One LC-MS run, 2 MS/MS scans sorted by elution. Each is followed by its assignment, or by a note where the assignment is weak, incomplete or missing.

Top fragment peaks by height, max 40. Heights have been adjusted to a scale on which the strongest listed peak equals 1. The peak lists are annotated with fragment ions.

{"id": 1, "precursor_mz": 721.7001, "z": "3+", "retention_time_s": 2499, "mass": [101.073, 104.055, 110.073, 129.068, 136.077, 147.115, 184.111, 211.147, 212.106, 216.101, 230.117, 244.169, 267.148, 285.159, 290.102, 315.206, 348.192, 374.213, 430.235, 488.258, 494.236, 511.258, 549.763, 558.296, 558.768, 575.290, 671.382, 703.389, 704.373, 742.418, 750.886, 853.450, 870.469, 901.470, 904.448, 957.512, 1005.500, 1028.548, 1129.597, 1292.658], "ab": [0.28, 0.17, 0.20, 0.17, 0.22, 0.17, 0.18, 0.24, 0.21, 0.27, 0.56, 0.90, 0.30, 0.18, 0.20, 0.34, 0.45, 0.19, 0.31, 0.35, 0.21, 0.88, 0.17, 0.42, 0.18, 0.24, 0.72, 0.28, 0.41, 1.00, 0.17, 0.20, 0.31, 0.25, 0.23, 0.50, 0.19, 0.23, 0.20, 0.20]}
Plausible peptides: none found

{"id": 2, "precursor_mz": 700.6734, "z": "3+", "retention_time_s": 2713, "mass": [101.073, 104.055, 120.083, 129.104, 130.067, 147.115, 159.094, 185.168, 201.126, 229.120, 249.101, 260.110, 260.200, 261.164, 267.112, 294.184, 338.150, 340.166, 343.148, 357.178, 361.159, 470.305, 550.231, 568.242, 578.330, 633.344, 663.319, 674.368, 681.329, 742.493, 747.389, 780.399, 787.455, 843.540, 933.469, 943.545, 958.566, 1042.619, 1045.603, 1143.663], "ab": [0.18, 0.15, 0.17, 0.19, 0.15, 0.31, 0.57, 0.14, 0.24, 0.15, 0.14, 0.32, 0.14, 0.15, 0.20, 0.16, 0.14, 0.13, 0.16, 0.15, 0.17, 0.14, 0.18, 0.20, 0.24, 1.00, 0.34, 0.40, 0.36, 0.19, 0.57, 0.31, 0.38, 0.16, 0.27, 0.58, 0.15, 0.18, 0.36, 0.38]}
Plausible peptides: unknown

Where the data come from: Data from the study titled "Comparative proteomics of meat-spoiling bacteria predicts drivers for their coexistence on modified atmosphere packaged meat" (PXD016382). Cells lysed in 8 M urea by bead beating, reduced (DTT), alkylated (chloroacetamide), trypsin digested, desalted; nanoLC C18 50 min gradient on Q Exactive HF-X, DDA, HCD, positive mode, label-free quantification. Experimental condition: material: bacterial cells; medium: meat simulation medium; time: exponential growth phase. The digest was prepared with trypsin. Instrument: Q Exactive HF-X; fragmentation: HCD.